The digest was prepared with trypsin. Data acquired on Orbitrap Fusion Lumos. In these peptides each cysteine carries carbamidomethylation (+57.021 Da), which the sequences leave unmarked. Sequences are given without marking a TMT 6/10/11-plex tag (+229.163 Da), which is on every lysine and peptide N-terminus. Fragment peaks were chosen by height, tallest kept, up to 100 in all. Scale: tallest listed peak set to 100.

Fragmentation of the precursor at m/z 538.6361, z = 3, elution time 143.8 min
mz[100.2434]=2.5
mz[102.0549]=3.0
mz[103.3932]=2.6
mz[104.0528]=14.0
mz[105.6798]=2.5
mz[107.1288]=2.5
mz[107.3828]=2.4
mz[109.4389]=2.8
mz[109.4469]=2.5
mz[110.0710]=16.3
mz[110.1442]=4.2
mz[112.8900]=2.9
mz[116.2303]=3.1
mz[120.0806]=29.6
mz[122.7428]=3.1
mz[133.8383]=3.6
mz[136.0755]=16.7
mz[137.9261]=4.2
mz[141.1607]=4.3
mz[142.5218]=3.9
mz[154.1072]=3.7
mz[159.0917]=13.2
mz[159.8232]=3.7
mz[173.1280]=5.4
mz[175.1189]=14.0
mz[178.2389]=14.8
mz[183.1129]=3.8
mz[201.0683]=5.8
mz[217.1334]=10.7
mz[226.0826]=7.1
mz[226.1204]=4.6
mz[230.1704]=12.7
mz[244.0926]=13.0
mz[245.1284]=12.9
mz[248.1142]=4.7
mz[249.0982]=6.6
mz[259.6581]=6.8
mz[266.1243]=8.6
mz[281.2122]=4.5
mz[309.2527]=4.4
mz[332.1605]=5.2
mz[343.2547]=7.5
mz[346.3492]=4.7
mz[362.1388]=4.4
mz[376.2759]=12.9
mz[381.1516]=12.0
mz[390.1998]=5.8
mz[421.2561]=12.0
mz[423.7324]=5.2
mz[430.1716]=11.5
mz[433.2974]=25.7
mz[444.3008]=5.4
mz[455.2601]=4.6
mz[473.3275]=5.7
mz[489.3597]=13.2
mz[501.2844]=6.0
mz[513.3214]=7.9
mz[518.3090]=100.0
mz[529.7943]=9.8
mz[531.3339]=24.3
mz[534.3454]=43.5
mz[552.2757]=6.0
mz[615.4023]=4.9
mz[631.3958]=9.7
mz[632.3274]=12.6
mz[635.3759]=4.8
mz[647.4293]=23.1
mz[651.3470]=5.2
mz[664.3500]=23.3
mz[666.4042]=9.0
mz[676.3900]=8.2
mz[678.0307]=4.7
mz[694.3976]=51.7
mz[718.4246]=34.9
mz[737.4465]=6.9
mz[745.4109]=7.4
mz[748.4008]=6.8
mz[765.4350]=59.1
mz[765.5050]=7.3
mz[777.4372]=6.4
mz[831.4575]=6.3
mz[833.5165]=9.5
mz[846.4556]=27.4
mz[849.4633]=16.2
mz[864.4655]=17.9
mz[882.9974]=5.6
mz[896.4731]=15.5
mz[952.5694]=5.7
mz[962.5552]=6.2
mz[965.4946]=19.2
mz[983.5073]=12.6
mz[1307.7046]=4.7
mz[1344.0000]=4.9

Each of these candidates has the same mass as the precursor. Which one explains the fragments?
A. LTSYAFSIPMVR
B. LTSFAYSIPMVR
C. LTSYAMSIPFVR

C
Matched b and y ions stand at 7 for A, 4 for B and 14 for C.

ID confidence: secure
Annotation: M immonium = 104.05, F immonium = 120.08, Y immonium = 136.08, y1 = 175.12, int(PF-CO) = 217.13, intact tag = 230.17, int(PF) = 245.13, y4 2+ = 259.66, b1 = 343.25, y3 = 421.26, b2 = 444.30, y4-NH3 = 501.28, b3-H2O = 513.32, y4 = 518.31, b3 = 531.33, y5 = 631.40, a4 = 666.40, b4-H2O = 676.39, b4 = 694.40, y6 = 718.42, b5 = 765.44, y7-H2O = 831.46, y7 = 849.46, b6 = 896.47, b7-H2O = 965.49, b7 = 983.51